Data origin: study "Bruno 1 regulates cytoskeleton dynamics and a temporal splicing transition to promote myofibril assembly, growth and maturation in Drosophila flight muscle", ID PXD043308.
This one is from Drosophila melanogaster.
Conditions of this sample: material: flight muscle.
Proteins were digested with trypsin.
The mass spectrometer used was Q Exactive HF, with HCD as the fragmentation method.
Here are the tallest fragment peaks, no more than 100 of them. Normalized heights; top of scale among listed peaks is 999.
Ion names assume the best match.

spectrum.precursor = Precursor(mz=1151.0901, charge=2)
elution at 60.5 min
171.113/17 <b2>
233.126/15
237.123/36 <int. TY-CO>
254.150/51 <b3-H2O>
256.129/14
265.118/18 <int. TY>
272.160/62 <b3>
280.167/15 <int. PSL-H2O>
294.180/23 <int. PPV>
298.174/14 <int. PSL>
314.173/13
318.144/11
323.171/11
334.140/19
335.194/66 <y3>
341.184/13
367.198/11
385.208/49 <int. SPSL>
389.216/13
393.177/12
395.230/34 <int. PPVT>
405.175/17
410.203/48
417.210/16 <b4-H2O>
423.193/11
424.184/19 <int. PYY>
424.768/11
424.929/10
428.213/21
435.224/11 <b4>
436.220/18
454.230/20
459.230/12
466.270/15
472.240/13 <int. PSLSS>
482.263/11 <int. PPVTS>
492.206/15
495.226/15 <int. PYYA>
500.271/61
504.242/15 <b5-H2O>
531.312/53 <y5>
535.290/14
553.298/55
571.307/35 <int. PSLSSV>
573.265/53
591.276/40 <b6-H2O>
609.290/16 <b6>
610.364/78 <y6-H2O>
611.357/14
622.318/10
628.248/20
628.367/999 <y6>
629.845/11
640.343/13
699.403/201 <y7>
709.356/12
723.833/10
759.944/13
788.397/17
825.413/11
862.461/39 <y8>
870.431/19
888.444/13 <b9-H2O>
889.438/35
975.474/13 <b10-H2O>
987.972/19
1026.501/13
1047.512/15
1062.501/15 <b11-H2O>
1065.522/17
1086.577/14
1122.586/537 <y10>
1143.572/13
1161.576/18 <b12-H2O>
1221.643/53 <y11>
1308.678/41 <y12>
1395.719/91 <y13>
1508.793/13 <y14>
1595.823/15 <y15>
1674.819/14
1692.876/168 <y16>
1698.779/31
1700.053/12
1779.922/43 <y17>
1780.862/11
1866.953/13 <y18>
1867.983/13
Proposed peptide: VATYSSPSLSSVPYYAPPVTSK, 99%
Formula: C106H161N23O34 | Monoisotopic mass: 2300.1576 Da | Mass error: +3.5 ppm | Bond coverage: 16 of 21 | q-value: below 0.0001 | Source protein: Cuticular protein 76Bd, isoform C (Cpr76Bd, M9PFX4) | Location: 190-211 | Protein's organism: Drosophila melanogaster